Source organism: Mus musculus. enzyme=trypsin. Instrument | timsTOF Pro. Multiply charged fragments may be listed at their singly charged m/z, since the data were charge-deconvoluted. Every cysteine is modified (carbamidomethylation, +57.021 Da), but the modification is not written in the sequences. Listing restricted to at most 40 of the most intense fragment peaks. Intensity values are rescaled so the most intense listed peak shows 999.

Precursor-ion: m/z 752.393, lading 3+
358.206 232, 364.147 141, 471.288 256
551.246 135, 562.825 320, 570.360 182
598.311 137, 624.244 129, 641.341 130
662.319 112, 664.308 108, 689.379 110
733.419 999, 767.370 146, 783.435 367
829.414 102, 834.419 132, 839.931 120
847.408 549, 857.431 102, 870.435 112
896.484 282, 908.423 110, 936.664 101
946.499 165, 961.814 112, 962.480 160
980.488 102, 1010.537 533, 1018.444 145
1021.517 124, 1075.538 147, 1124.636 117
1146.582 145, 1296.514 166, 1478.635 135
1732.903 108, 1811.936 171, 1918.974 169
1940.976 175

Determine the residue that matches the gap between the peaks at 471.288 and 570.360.
Spacing 99.072 -> valine (V), residue mass 99.068.

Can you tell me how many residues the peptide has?
Number of residues: 21.

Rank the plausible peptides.
GKPSISGGVYEAVNYYVLNPK
Confidence: firm

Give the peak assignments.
{"y3": 358.206, "int YEA": 364.147, "y4": 471.288, "y5": 570.360, "y6": 733.419, "b9": 783.435, "b16-H2O²⁺": 834.419, "y7": 896.484, "b10": 946.499, "y8": 1010.537, "b11": 1075.538, "b12": 1146.582}